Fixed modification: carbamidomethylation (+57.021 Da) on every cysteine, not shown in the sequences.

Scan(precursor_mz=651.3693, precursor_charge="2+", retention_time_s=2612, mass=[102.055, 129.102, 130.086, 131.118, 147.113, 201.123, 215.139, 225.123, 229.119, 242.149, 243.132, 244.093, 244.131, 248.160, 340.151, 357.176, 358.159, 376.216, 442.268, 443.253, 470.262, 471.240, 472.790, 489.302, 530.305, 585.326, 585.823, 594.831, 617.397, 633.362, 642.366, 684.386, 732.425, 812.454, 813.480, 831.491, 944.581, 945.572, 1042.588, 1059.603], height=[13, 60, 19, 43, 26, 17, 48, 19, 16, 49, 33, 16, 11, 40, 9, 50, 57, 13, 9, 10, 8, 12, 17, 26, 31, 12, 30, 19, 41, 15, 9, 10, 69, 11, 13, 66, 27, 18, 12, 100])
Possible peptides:
1. LQDLVDKLQTK isolated at M+1 (low, 50%)
2. LQ(deam)DLVDKLQTK (low, 40%)
Deamidation and a 13C precursor both add about 1 Da.
Source protein: Myosin-4 (Myh4, Q5SX39); Position in protein: 1868-1878
Assignments for the first candidate: 1059.60 is y9, 732.43 is y6, 831.49 is y7, 129.10 is y1-H2O, 357.18 is b3, 242.15 is b2, 617.40 is y5, 248.16 is y2, 530.31 is y9(2+), 585.82 is y10-NH3(2+), 944.58 is y8, 489.30 is y4, 147.11 is y1, 130.09 is y1-NH3, 225.12 is b2-NH3, 201.12 is int. DL-CO, 472.79 is y8(2+), 244.09 is int. QD, 229.12 is int. DL, 813.48 is y7-H2O, 376.22 is y3, 585.33 is y10-H2O(2+), 244.13 is int. DK, 812.45 is b7, 442.27 is a4, 642.37 is precursor-NH3(2+), 340.15 is b3-NH3, 470.26 is b4

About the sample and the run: In terms of species, the sample is from Mus musculus. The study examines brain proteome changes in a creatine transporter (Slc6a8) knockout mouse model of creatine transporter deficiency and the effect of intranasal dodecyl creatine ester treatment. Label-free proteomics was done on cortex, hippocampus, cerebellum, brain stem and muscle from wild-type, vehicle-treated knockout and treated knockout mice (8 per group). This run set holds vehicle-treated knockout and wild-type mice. Protease: trypsin. Precursors were fragmented using HCD; instrument: Q Exactive HF.